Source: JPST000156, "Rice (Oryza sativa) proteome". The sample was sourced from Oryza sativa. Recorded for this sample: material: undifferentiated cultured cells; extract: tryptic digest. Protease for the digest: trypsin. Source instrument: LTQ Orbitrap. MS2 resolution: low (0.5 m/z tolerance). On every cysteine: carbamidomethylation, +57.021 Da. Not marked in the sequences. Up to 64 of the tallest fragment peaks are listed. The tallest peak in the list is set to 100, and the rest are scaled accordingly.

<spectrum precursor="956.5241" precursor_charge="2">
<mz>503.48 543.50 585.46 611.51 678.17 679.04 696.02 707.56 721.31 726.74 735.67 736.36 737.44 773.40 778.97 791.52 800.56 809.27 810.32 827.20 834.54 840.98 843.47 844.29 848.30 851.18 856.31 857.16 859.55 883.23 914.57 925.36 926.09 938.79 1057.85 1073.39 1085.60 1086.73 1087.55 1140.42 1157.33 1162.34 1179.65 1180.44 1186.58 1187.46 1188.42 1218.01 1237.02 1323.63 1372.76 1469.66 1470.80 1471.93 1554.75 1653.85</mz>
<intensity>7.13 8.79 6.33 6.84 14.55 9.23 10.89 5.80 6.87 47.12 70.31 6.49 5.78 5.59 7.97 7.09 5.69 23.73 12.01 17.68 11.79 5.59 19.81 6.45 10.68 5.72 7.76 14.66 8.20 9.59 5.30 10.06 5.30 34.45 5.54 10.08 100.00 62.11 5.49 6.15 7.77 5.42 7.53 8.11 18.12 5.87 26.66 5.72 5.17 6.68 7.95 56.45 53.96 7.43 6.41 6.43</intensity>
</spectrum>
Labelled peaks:
y5 503.48
y9 859.55
y11 +PE 1085.60
y11 2+ 543.50
y12 +T 1186.58
y13 +W 1372.76
y14 +P 1469.66
y14 2+ 735.67
y16 2+ +SE 843.47
b7 827.20
b10 +PES 1140.42
y16-H2O 2+ 834.54
b7-H2O 809.27
b11-H2O 1179.65
b7-H2O 13C 810.32
y11 13C 1086.73
y12 13C 1187.46
y14 13C 1470.80
Rank 1: LISEPWTPESGLVTAALK
Conf.: very likely, 90%
Calculated mass: 1911.0353 Da
Matched intensity: 57%